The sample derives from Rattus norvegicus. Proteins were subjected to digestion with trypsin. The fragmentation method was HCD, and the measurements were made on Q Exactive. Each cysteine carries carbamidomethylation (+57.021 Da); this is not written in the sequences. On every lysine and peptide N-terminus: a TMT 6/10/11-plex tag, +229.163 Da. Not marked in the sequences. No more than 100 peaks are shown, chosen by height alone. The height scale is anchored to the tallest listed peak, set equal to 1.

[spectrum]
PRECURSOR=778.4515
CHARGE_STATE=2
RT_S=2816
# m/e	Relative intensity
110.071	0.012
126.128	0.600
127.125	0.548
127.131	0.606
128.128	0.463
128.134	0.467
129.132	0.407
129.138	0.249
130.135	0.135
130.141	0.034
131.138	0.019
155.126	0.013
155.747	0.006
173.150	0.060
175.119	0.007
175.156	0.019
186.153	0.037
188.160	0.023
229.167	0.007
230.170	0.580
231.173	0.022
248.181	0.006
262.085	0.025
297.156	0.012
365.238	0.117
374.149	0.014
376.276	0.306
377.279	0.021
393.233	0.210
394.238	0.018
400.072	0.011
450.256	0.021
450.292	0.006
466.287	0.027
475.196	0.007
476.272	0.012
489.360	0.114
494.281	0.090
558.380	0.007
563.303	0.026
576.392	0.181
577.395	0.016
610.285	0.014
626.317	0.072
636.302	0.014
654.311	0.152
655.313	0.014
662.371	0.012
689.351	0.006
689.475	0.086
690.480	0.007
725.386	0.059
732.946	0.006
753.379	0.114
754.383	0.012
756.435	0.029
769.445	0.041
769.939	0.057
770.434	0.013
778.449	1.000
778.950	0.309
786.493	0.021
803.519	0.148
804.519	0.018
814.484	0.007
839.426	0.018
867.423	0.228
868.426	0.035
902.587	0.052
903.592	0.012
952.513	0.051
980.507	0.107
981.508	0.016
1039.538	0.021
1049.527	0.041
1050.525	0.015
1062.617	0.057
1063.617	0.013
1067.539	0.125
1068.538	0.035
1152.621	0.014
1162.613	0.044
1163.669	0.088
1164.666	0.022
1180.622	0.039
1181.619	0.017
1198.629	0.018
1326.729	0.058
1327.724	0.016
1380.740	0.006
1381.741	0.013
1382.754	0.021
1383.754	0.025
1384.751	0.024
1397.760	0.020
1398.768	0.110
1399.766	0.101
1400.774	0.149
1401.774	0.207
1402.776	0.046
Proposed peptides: {"YTCVNLSIK": 0.99}
Modified residues: only the fixed ones | Elemental formula: C64[13C]8H120N14[15N]2O19S | Calculated mass: 1554.8845 Da | Error: +2.5 ppm | Bond coverage: 8 of 8 | Order taken from the database: none
Interpreted peaks:
precursor^2+	778.449
reporter ion	127.131
reporter ion	126.128
tag ion	230.170
reporter ion	127.125
reporter ion	128.134
reporter ion	128.128
reporter ion	129.132
precursor^2+ isotope	778.950
y1	376.276
reporter ion	129.138
b5	867.423
b1	393.233
y3	576.392
b3	654.311
y5	803.519
reporter ion	130.135
b7	1067.539
a1	365.238
y2	489.360
b4	753.379
b6	980.507
b2	494.281
y8	1163.669
y4	689.475
a3	626.317
a4	725.386
precursor-NH3^2+	769.939
y7	1062.617
y6	902.587
a6	952.513
b8-H2O	1162.613
precursor-H2O^2+	769.445
b7-H2O	1049.527
b8	1180.622
b7 isotope	1068.538
b5 isotope	868.426
reporter ion	130.141
a2	466.287
TC internal	262.085
y8 isotope	1164.666
tag ion isotope	231.173
y1 isotope	377.279
y5-NH3	786.493
a7	1039.538
reporter ion	131.138
y5 isotope	804.519
b1 isotope	394.238
a5	839.426
b8 isotope	1181.619
b6 isotope	981.508
y3 isotope	577.395
b7-H2O isotope	1050.525
a8	1152.621
b3-H2O	636.302
CVN internal	374.149
b3 isotope	655.313
y7 isotope	1063.617
y6 isotope	903.592
b4 isotope	754.383
b2-H2O	476.272
y3-H2O	558.380
TCVN internal	475.196
y4 isotope	690.480